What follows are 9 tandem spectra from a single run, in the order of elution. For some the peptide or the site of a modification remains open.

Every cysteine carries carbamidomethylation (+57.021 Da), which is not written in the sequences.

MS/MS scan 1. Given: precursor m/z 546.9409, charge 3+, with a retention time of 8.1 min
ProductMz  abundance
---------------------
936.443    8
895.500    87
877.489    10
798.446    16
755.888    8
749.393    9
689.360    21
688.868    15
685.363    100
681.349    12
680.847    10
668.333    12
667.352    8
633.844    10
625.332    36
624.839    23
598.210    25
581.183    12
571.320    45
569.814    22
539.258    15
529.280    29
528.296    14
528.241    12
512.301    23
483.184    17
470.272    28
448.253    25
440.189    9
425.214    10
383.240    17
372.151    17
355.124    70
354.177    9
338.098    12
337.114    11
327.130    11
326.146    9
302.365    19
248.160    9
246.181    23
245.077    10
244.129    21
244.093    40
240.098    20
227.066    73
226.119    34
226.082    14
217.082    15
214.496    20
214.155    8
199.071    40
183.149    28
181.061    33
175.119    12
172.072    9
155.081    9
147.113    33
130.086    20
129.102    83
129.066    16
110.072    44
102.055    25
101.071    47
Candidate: QDQQ(+0.98)DKPINTSHVK
Confidence: 60%
Lower-ranked matches: QDQ(+0.98)QDKPINTSHVK (prob. 30%)
These differ only in where the modification sits.
Fragment ions for the leading candidate: 147.113 is y1, 246.181 is y2, 383.240 is y3, 470.272 is y4, 571.320 is y5, 685.363 is y6, 798.446 is y7, 895.500 is y8, 448.253 is y8 2+, 512.301 is y9 2+, 569.814 is y10 2+, 244.093 is b2, 372.151 is b3, 129.102 is y1-H2O, 130.086 is y1-NH3, 667.352 is y6-H2O, 668.333 is y6-NH3, 877.489 is y8-H2O, 625.332 is y11-H2O 2+, 689.360 is y12-H2O 2+, 226.082 is b2-H2O, 227.066 is b2-NH3, 355.124 is b3-NH3, 483.184 is b4-H2O, 598.210 is b5-H2O, 936.443 is b8-H2O, 101.071 is a1, 217.082 is int. Q(+0.98)D-CO, 244.129 is int. DK, 245.077 is int. Q(+0.98)D, 326.146 is int. TSH, 425.214 is int. TSHV, 440.189 is int. NTSH, 110.072 is Imm-H

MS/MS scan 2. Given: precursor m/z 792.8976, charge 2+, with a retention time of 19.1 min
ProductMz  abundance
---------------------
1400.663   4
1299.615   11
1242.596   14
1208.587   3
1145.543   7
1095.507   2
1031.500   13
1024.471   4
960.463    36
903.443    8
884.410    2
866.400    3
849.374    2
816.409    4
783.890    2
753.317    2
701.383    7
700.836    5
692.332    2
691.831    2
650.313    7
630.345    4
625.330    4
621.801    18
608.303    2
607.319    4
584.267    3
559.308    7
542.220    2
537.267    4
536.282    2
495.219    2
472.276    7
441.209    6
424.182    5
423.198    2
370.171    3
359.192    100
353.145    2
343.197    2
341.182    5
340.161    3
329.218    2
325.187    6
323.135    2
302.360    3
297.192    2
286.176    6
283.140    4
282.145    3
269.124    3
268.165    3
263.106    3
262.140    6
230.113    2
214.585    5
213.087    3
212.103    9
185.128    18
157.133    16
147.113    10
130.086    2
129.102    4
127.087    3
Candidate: ALTGPNAGSDAASIPDK
Confidence: 99%
Calculated monoisotopic mass: 1583.7791 Da | Precursor mass error: +1.0 ppm | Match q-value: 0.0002 | Stretches of unproven order: A1-L2
Fragment ions: 147.113 is y1, 262.140 is y2, 359.192 is y3, 472.276 is y4, 559.308 is y5, 630.345 is y6, 701.383 is y7, 816.409 is y8, 903.443 is y9, 960.463 is y10, 1031.500 is y11, 1145.543 is y12, 1242.596 is y13, 621.801 is y13 2+, 1299.615 is y14, 650.313 is y14 2+, 1400.663 is y15, 700.836 is y15 2+, 185.128 is b2, 286.176 is b3, 343.197 is b4, 625.330 is b7, 884.410 is b10, 129.102 is y1-H2O, 130.086 is y1-NH3, 341.182 is y3-H2O, 691.831 is y15-H2O 2+, 268.165 is b3-H2O, 325.187 is b4-H2O, 536.282 is b6-H2O, 537.267 is b6-NH3, 607.319 is b7-H2O, 608.303 is b7-NH3, 866.400 is b10-H2O, 1095.507 is b13-H2O, 1208.587 is b14-H2O, 157.133 is a2, 783.890 is p-H2O 2+, 212.103 is int. PN, 213.087 is int. PD, 230.113 is int. AAS, 269.124 is int. GPN, 283.140 is int. PNA, 340.161 is int. GPNA, 370.171 is int. TGPN, 542.220 is int. PNAGSD, 692.332 is y15-H2O 2+ 13C

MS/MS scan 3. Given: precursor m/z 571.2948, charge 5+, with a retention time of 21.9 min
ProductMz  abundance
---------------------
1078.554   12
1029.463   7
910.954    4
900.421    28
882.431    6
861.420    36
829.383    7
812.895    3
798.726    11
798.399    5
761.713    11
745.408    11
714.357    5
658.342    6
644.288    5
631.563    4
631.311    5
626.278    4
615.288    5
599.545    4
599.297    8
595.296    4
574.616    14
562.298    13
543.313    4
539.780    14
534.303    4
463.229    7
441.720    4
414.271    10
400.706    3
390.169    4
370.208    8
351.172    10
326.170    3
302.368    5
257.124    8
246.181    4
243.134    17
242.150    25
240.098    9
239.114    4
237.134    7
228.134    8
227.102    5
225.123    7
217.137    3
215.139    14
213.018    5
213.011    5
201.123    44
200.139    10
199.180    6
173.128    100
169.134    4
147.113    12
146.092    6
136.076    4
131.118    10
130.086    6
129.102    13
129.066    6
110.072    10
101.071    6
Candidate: SLIQQPEVHVPSSDKEPVSHDEPAVK
Confidence: 90%
Calculated monoisotopic mass: 2851.4352 Da | Precursor mass error: +0.8 ppm | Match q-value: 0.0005 | Stretches of unproven order: S1-L2, I3-Q5, P6-H9, S12-E16, P17-V18, S19-H20, P23-A24
Fragment ions: 147.113 is y1, 246.181 is y2, 414.271 is y4, 543.313 is y5, 658.342 is y6, 882.431 is y8, 441.720 is y8 2+, 1078.554 is y10, 539.780 is y10 2+, 812.895 is y15 2+, 861.420 is y16 2+, 574.616 is y16 3+, 910.954 is y17 2+, 761.713 is y21 3+, 201.123 is b2, 129.102 is y1-H2O, 130.086 is y1-NH3, 595.296 is y11-H2O 2+, 173.128 is a2, 227.102 is int. PE, 237.134 is int. VH, 242.150 is int. IQ, 257.124 is int. QQ, 326.170 is int. PEV, 370.208 is int. IQQ, 463.229 is int. PEVH, 562.298 is int. PEVHV, 644.288 is int. PSSDKE, 101.071 is Imm-Q, 110.072 is Imm-H

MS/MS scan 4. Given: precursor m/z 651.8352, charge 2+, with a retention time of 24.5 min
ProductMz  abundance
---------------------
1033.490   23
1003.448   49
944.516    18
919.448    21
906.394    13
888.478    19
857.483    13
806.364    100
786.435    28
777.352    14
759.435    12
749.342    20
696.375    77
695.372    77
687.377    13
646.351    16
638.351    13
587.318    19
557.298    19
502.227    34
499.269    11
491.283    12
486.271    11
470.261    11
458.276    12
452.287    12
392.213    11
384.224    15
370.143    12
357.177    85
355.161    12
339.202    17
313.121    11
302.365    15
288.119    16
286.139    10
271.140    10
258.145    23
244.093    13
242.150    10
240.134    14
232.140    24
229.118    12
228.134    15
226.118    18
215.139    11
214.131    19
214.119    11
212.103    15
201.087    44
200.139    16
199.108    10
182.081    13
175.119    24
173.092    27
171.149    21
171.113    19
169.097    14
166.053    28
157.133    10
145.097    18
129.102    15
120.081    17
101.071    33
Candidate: LGVNLGGTTE(+14.02)DGR
Confidence: 75%
Lower-ranked matches: LGVNLGGTTED(+14.02)GR (prob. 10%)
These differ only in where the modification sits.
Fragment ions for the leading candidate: 175.119 is y1, 232.140 is y2, 749.342 is y7, 806.364 is y8, 919.448 is y9, 1033.490 is y10, 171.113 is b2, 384.224 is b4, 214.131 is y2-H2O, 695.372 is b8-NH3, 228.134 is int. LGG, 271.140 is int. GVN

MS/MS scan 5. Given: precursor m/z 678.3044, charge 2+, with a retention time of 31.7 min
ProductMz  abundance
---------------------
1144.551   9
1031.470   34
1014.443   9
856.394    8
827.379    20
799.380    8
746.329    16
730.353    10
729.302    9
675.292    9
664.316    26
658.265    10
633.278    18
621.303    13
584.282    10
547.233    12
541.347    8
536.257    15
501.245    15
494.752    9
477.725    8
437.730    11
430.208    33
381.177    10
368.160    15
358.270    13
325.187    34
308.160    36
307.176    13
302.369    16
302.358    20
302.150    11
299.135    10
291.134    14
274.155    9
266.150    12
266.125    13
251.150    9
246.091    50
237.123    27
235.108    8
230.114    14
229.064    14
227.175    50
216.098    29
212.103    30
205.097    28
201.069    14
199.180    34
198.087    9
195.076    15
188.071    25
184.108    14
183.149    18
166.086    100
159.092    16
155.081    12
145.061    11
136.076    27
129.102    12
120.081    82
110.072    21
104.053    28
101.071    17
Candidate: MNPGFQATQSGAF
Confidence: 99%
Calculated monoisotopic mass: 1354.5976 Da | Precursor mass error: -2.5 ppm | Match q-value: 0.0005 | Stretches of unproven order: M1-N2, P3-F5, T8-Q9, S10-G11
Fragment ions: 166.086 is y1, 237.123 is y2, 381.177 is y4, 246.091 is b2, 547.233 is b5, 675.292 is b6, 746.329 is b7, 229.064 is b2-NH3, 658.265 is b6-NH3, 729.302 is b7-NH3, 198.087 is int. SGA-H2O, 216.098 is int. SGA, 302.150 is int. PGF, 430.208 is int. PGFQ, 501.245 is int. PGFQA, 101.071 is Imm-Q, 104.053 is Imm-M, 120.081 is Imm-F

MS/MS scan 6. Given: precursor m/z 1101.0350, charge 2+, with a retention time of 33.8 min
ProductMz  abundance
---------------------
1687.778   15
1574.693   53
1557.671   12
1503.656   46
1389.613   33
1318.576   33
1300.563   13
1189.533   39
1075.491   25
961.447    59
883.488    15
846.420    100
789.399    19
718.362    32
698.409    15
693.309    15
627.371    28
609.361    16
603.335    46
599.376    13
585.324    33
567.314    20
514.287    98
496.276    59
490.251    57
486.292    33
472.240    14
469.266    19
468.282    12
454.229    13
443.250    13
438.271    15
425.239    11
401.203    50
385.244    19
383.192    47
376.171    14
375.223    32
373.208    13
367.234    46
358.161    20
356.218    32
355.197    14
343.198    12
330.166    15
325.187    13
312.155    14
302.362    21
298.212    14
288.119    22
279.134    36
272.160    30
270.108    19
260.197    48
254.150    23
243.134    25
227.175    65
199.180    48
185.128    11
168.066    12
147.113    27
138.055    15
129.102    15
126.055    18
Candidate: LLESAIANAENNN(+0.98)GADIDDLK
Confidence: 99%
Calculated monoisotopic mass: 2200.0495 Da | Precursor mass error: +2.7 ppm | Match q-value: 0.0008 | Stretches of unproven order: none
Fragment ions: 147.113 is y1, 260.197 is y2, 375.223 is y3, 490.251 is y4, 603.335 is y5, 718.362 is y6, 789.399 is y7, 846.420 is y8, 961.447 is y9, 1075.491 is y10, 1189.533 is y11, 1318.576 is y12, 1389.613 is y13, 1503.656 is y14, 1574.693 is y15, 1687.778 is y16, 227.175 is b2, 356.218 is b3, 443.250 is b4, 514.287 is b5, 627.371 is b6, 698.409 is b7, 883.488 is b9, 129.102 is y1-H2O, 472.240 is y4-H2O, 585.324 is y5-H2O, 1300.563 is y12-H2O, 1557.671 is y15-NH3, 425.239 is b4-H2O, 496.276 is b5-H2O, 609.361 is b6-H2O, 199.180 is a2, 486.292 is a5, 599.376 is a6, 185.128 is int. AI, 243.134 is int. LE, 254.150 is int. SAI-H2O, 270.108 is int. ESA-H2O, 272.160 is int. SAI, 288.119 is int. ESA, 312.155 is int. LES-H2O, 330.166 is int. LES, 343.198 is int. SAIA, 401.203 is int. LESA

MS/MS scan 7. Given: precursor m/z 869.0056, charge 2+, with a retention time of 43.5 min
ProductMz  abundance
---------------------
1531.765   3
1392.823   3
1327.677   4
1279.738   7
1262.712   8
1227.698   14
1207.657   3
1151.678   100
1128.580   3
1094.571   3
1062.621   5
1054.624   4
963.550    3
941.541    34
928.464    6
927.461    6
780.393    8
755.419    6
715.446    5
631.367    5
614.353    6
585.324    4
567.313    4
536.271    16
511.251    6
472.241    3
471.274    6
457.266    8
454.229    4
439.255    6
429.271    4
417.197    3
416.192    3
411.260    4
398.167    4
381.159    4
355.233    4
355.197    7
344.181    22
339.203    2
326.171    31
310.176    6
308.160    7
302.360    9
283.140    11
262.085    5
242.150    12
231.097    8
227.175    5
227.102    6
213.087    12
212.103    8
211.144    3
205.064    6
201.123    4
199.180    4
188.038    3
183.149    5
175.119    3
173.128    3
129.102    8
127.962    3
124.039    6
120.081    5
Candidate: ETILQPIPETGLGVLR as its M+1 isotope
Confidence: 99%
Calculated monoisotopic mass: 1734.9880 Da | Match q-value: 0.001 | Stretches of unproven order: E1-T2, P8-E9, T10-L15
Fragment ions: 175.119 is y1, 715.446 is y7, 941.541 is y9, 471.274 is y9 2+, 1054.624 is y10, 1151.678 is y11, 1279.738 is y12, 1392.823 is y13, 231.097 is b2, 344.181 is b3, 457.266 is b4, 585.324 is b5, 1262.712 is y12-NH3, 631.367 is y12-H2O 2+, 213.087 is b2-H2O, 326.171 is b3-H2O, 439.255 is b4-H2O, 567.313 is b5-H2O, 429.271 is a4, 183.149 is int. PI-CO, 199.180 is int. IL-CO, 211.144 is int. PI, 227.102 is int. PE, 227.175 is int. IL, 242.150 is int. LQ, 339.203 is int. LQP, 355.233 is int. ILQ

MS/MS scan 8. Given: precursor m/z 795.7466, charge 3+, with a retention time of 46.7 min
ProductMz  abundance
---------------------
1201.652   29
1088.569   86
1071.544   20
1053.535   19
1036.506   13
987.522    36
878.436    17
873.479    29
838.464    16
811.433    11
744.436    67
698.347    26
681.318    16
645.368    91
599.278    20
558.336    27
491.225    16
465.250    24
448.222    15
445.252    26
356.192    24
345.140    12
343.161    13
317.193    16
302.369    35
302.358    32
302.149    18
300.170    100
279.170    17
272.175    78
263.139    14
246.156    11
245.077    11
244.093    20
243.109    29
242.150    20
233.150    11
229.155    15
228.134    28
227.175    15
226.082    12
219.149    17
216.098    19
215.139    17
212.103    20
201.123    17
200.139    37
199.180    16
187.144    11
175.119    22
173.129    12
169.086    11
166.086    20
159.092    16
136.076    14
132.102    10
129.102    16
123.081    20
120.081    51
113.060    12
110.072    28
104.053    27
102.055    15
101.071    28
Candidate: NLQNQ(+0.98)VLNQMITNEVSIQAAR
Confidence: 55%
Lower-ranked matches: NLQN(+0.98)QVLNQMITNEVSIQAAR (prob. 40%)
These differ only in where the modification sits.
Fragment ions for the leading candidate: 175.119 is y1, 246.156 is y2, 317.193 is y3, 445.252 is y4, 558.336 is y5, 645.368 is y6, 744.436 is y7, 873.479 is y8, 987.522 is y9, 1088.569 is y10, 1201.652 is y11, 228.134 is b2, 356.192 is b3, 599.278 is b5, 698.347 is b6, 811.433 is b7, 1053.535 is b9, 300.170 is y3-NH3, 1071.544 is y10-NH3, 681.318 is b6-NH3, 1036.506 is b9-NH3, 200.139 is a2, 173.129 is int. SI-CO, 187.144 is int. IT-CO, 201.123 is int. SI, 215.139 is int. IT, 216.098 is int. TN, 242.150 is int. LQ, 243.109 is int. QN, 244.093 is int. NQ(+0.98), 343.161 is int. NQ(+0.98)V, 345.140 is int. TNE, 101.071 is Imm-Q, 102.055 is Imm-E, 104.053 is Imm-M

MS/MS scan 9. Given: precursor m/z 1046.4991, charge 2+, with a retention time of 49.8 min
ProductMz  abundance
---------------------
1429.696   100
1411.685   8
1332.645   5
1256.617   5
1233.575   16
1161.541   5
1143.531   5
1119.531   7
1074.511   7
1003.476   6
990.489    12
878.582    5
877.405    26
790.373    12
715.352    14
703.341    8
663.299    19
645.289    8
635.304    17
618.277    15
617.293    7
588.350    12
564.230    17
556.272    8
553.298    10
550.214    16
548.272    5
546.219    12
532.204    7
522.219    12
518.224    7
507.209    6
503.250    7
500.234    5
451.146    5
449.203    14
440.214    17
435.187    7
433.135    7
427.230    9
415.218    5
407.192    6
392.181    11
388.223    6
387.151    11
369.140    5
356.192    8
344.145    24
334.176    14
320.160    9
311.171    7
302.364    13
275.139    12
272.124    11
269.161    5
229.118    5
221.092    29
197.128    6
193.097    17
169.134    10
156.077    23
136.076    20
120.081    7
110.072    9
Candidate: GYLDDVPVNEISSFEASLH
Confidence: 99%
Calculated monoisotopic mass: 2090.9797 Da | Precursor mass error: +1.9 ppm | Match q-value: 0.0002 | Stretches of unproven order: G1-Y2
Fragment ions: 156.077 is y1, 269.161 is y2, 356.192 is y3, 427.230 is y4, 556.272 is y5, 703.341 is y6, 790.373 is y7, 877.405 is y8, 990.489 is y9, 1119.531 is y10, 1233.575 is y11, 617.293 is y11 2+, 1332.645 is y12, 1429.696 is y13, 715.352 is y13 2+, 221.092 is b2, 334.176 is b3, 449.203 is b4, 564.230 is b5, 663.299 is b6, 1411.685 is y13-H2O, 546.219 is b5-H2O, 645.289 is b6-H2O, 193.097 is a2, 635.304 is a6, 169.134 is int. VP-CO, 197.128 is int. VP, 229.118 is int. LD, 311.171 is int. PVN, 344.145 is int. LDD, 392.181 is int. YLD, 435.187 is int. SFEA, 440.214 is int. PVNE, 507.209 is int. YLDD, 553.298 is int. PVNEI, 110.072 is Imm-H, 120.081 is Imm-F, 136.076 is Imm-Y

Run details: The sample comes from Legionella pneumophila. Enzymatic digestion was performed using trypsin. Recorded with HCD fragmentation (instrument: Q Exactive).